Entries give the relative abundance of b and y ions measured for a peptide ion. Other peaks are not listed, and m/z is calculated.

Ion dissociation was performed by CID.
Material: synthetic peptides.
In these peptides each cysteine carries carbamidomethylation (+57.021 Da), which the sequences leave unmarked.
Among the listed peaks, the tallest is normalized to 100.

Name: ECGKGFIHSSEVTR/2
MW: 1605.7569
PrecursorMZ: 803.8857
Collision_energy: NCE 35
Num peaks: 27
276.167 4 y2
290.081 2 b2
347.102 2 b3
375.235 12 y3
475.197 4 b4
504.278 8 y4
532.218 4 b5
566.791 12 y10++
591.310 22 y5
630.838 12 y11++
659.349 45 y12++
678.342 63 y6
679.287 41 b6
739.364 59 y13++
792.371 14 b7
815.401 100 y7
928.485 53 y8
929.430 47 b8
1016.462 8 b9
1075.553 20 y9
1103.494 2 b10
1132.575 100 y10
1232.536 8 b11
1260.670 4 y11
1317.691 8 y12
1331.605 4 b12
1432.653 4 b13

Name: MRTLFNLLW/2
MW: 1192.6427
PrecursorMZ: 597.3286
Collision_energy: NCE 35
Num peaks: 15
205.097 25 y1
288.149 2 b2
318.181 15 y2
389.197 2 b3
431.265 2 y3
438.742 15 b7++
495.284 37 b8++
502.281 4 b4
545.308 4 y4
649.349 8 b5
692.377 3 y5
763.392 6 b6
876.476 35 b7
906.508 2 y7
989.560 100 b8

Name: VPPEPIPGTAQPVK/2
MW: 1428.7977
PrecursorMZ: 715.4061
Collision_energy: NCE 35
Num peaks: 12
343.234 1 y3
399.229 1 y8++
423.224 5 b4
504.298 2 y10++
617.346 18 y12++
633.361 7 b6
665.872 100 y13++
797.452 14 y8
1007.588 24 y10
1087.578 2 b11
1136.631 1 y11
1233.684 32 y12

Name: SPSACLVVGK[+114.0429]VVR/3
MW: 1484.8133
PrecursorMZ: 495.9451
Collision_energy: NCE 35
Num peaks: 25
175.119 18 y1
185.092 22 b2
272.124 3 b3
274.187 27 y2
336.711 52 y5++
343.161 5 b4
373.256 35 y3
386.245 82 y6++
503.192 10 b5
557.290 3 b10++
572.337 17 y9++
606.824 3 b11++
607.856 23 y10++
615.394 20 y4
616.276 51 b6
651.372 100 y11++
656.358 7 b12++
672.415 84 y5
699.898 10 y12++
715.344 63 b7
771.484 57 y6
814.413 16 b8
870.552 7 y7
871.434 5 b9
983.636 2 y8

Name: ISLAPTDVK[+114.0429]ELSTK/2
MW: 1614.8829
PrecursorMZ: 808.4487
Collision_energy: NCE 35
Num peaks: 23
314.207 5 b3
335.193 6 y3
385.245 10 b4
448.277 4 y4
567.804 1 y9++
577.319 6 y5
616.330 83 y10++
651.849 34 y11++
698.372 2 b7
708.391 16 y12++
751.907 15 y13++
819.457 8 y6
918.525 7 y7
1033.552 6 y8
1039.578 4 b9
1134.600 4 y9
1168.621 4 b10
1231.653 100 y10
1281.705 5 b11
1302.690 8 y11
1368.737 2 b12
1415.774 1 y12
1469.785 1 b13

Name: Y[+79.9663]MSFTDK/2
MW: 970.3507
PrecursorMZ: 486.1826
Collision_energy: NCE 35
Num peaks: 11
262.140 3 y2
299.148 33 y5++
363.187 9 y3
375.077 30 b2
462.109 6 b3
510.256 10 y4
597.288 100 y5
609.178 1 b4
710.226 2 b5
728.328 2 y6
825.253 3 b6

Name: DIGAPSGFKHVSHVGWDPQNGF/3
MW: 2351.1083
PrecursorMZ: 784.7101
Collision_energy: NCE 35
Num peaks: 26
229.118 2 b2
286.140 6 b3
337.151 2 y3
357.177 9 b4
555.291 1 b11++
562.262 20 y5
598.283 1 b7
667.336 3 b13++
671.812 1 y12++
677.289 5 y6
716.870 5 b14++
740.342 3 y13++
745.352 3 b8
838.421 13 b16++
895.934 62 b17++
906.434 1 y16++
920.390 3 y8
944.460 3 b18++
949.950 5 y17++
998.477 100 y18++
1008.490 30 b19++
1019.458 1 y9
1033.995 4 y19++
1062.506 71 y20++
1065.511 10 b20++
1094.022 6 b21++